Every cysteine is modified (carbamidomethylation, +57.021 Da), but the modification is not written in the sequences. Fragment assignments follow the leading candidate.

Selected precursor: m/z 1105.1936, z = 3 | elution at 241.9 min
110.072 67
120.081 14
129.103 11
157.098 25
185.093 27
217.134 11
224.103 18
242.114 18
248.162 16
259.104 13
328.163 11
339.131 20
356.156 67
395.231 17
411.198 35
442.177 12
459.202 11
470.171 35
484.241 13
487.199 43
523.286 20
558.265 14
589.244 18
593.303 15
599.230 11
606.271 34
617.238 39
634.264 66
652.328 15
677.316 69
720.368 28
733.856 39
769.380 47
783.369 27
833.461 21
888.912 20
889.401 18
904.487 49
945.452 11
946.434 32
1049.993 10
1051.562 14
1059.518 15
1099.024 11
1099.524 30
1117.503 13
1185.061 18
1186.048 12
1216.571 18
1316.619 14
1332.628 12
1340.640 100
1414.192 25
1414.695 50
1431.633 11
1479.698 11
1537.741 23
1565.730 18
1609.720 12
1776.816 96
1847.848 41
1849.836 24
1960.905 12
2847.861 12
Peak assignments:
ion	m/z
y2 +TK	248.162
y3 +F	395.231
y4 +Q	523.286
y5 +E	652.328
y6 +M	783.369
y7 +Y	946.434
y8 +L	1059.518
y10 +EQ	1316.619
y11 +D	1431.633
y14 +PFT	1776.816
y14(2+)	888.912
y15 +A	1847.848
y16 +L	1960.905
y18(2+) +VH	1099.024
y20(2+) +GD	1185.061
y23(2+) +PTI	1340.640
y24(2+) +F	1414.192
y25(2+) +M	1479.698
b2 +PS	185.093
b3 +G	242.114
b4 +N	356.156
b5 +M	487.199
b6 +F	634.264
b9 +PTI	945.452
b11 +GD	1117.503
b12 +V	1216.571
b13(2+) +H	677.316
b14(2+) +L	733.856
b15 +A	1537.741
b15(2+)	769.380
y1-18	129.103
b3-18	224.103
b4-17	339.131
b5-17	470.171
b6-17	617.238
a2	157.098
a4	328.163
a5	459.202
a6	606.271
prec-17(3+)	1099.524
internal SGN	259.104
internal PTIGD	484.241
imm. H	110.072
imm. F	120.081
y24(2+) M+1	1414.695
Candidate peptides: {"PSGNMFPTIGDVHLAPFTDEQLYMEQFTK": "99%"}
Modified residues: none | Mass error: +3.6 ppm | Bond coverage: 20 of 28 | From protein: Histone-arginine methyltransferase CARM1 (CARM1, Q86X55) | Species: Homo sapiens | Order taken from the database: P1-S2, P7-I9, G10-D11, P16-T18, E20-Q21, T28-K29

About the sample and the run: Species of origin: Homo sapiens. Experimental condition: material: cell line; strain: TOV112D. The proteins underwent trypsin digestion. Dissociation method: HCD.